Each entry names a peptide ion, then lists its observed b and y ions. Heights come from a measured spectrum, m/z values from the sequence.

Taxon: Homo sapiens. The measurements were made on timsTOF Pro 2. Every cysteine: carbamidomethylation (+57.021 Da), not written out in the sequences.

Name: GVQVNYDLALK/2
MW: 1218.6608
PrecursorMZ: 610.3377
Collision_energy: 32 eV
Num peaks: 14
260.197 22 y2
285.156 35 b3
331.234 35 y3
384.224 21 b4
444.318 20 y4
498.267 20 b5
559.345 28 y5
661.330 25 b6
722.408 24 y6
836.451 100 y7
889.441 18 b8
935.520 90 y8
960.479 23 b9
1063.578 43 y9

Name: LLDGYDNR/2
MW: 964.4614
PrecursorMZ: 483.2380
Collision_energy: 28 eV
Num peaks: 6
289.162 26 y2
404.189 15 y3
567.252 24 y4
624.274 34 y5
739.301 100 y6
852.385 36 y7

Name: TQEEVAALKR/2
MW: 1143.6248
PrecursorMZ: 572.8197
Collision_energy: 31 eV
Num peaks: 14
230.114 16 b2
359.156 23 b3
416.298 41 y3
487.335 55 y4
488.199 54 b4
558.372 34 y5
587.267 43 b5
657.441 44 y6
658.304 15 b6
729.341 12 b7
786.483 66 y7
842.425 30 b8
915.526 100 y8
1043.584 19 y9